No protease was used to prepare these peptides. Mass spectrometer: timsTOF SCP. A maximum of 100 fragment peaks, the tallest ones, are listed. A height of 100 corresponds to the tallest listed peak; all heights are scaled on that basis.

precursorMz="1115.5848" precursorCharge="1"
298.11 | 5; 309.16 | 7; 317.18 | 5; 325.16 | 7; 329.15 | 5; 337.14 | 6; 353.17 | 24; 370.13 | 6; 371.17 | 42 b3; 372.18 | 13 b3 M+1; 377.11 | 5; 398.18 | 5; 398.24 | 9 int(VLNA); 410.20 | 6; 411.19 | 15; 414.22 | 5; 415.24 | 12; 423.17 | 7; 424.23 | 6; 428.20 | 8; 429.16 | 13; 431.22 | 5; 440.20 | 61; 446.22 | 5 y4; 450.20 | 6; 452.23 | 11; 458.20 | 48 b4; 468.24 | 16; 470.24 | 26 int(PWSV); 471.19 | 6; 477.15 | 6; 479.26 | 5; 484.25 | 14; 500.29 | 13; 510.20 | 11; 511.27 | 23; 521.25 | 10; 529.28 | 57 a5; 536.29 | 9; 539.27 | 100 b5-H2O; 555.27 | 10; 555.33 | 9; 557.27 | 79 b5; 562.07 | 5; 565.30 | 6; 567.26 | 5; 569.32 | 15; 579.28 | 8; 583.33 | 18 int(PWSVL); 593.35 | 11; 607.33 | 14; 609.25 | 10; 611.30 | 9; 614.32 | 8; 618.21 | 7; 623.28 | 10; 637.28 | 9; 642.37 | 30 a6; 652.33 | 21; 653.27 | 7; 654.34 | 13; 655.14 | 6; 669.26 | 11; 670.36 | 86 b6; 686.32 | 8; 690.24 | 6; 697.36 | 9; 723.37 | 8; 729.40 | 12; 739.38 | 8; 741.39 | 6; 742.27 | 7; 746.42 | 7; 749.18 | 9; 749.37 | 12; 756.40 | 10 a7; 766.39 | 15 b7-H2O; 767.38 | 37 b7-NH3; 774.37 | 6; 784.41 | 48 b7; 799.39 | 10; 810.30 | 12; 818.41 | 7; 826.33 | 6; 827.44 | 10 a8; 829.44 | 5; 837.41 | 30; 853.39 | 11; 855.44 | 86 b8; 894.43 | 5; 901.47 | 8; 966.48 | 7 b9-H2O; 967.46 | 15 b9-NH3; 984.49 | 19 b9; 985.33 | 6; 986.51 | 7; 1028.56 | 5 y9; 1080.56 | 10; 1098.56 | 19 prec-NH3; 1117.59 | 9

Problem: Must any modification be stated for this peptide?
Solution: No modification to report.

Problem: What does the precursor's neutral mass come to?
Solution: 1114.578 Da, i.e. (m/z − 1.00728) × 1.

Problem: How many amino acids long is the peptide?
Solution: Residues: 10.

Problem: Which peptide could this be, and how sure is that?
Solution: SPWSVLNAEL
Match confidence: 99%

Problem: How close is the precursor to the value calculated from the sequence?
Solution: The theoretical m/z is 1115.5732, which gives an error of +10.4 ppm.

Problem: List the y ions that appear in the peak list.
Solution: y4 and y9.

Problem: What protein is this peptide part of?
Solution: Serine/threonine-protein kinase LMTK2 (LMTK2, Q8IWU2), residues 1200 to 1209.

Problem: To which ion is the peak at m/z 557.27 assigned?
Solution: The peak at m/z 557.27 is b5: the first 5 residues (SPWSV), charge 1+.